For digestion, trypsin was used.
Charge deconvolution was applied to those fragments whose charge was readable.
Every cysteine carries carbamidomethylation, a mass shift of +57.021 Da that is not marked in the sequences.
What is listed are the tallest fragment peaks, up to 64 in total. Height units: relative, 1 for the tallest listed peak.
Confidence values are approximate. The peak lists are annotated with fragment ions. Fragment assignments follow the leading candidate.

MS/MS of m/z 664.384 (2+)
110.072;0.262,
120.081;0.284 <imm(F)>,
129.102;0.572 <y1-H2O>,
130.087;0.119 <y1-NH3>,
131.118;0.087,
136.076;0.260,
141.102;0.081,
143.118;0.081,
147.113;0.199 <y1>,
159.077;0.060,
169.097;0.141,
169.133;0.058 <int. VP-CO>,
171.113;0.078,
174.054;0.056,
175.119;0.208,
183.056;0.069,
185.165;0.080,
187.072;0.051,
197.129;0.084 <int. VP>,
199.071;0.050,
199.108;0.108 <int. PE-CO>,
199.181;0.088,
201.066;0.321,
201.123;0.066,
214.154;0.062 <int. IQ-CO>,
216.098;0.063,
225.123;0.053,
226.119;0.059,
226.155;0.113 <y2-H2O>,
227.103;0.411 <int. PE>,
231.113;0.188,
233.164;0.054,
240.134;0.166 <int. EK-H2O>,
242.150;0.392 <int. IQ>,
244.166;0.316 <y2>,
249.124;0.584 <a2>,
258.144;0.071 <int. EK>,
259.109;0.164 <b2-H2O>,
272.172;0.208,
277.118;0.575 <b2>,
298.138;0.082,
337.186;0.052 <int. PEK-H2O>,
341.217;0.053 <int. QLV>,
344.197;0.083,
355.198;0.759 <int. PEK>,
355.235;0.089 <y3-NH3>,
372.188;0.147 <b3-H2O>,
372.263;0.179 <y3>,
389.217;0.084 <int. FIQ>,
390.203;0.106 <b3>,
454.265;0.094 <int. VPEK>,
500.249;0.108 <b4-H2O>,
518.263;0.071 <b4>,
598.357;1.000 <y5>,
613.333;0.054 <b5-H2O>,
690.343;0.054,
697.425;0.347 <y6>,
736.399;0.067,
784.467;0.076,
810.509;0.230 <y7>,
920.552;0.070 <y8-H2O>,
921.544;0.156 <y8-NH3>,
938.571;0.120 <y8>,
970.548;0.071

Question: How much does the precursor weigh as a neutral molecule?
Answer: The calculation (m/z − 1.00728) × 2 returns 1326.753 Da.

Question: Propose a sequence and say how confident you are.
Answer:
  EFIQLVPEKPK (very strong)

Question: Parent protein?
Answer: Muscle-specific protein 300 kDa isoform X1 (LOC118265080, A0A9R0F4L3, Spodoptera frugiperda), residues 10739 to 10749; number of other genes with the same peptide: 1.